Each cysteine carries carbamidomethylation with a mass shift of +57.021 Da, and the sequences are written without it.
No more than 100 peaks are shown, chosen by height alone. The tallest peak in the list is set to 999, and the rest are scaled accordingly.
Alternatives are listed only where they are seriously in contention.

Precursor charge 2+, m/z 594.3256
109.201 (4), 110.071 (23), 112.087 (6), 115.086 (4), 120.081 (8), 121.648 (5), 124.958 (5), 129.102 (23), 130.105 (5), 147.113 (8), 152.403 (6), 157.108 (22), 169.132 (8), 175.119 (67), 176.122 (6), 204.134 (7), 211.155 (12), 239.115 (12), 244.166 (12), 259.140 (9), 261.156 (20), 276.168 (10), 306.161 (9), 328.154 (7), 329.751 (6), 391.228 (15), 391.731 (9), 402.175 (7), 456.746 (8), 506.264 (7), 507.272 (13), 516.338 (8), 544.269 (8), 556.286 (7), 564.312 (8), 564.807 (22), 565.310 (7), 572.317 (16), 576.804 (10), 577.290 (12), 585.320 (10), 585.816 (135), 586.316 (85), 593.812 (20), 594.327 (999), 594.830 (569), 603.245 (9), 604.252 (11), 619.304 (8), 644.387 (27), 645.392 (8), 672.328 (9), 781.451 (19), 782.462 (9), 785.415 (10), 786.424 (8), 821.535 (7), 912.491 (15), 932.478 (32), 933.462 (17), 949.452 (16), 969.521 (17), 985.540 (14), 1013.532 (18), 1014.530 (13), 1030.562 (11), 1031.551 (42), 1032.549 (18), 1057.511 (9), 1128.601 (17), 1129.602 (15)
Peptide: RVFLQHMTR, firm
Modifications: none | Mass error: -2.3 ppm | Intensity explained: 85% | Organism: Homo sapiens | Precursor neutral mass: 1186.637 Da
Assignments:
mz,ion
175.119,y(1)
276.168,y(2)
544.269,y(4)
672.328,y(5)
785.415,y(6)
932.478,y(7)
1031.551,y(8)
516.338,b(4)
644.387,b(5)
781.451,b(6)
391.228,b(6)++
912.491,b(7)
456.746,b(7)++
1013.532,b(8)
507.272,b(8)++
157.108,y(1)-H2O
259.140,y(2)-NH3
328.154,y(5)-NH3++
985.540,a(8)
585.320,parent-H2O++
585.816,parent-NH3++
594.327,parent++
110.071,Imm-H
112.087,Imm-R-NH3
120.081,Imm-F
176.122,y(1) isotope
391.731,b(6)++ isotope
586.316,parent-NH3++ isotope
594.830,parent++ isotope
645.392,b(5) isotope
782.462,b(6) isotope
786.424,y(6) isotope
1014.530,b(8) isotope
1032.549,y(8) isotope

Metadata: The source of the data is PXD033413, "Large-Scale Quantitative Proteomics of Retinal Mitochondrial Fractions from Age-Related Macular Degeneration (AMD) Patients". The analysed material came from Homo sapiens. Sample details: material: retinal pigment epithelium, organelle-enriched fraction; clinical group: early AMD (Minnesota Grading System stage 2). Proteolytic enzyme: trypsin. Spectrometer: Orbitrap Fusion Lumos.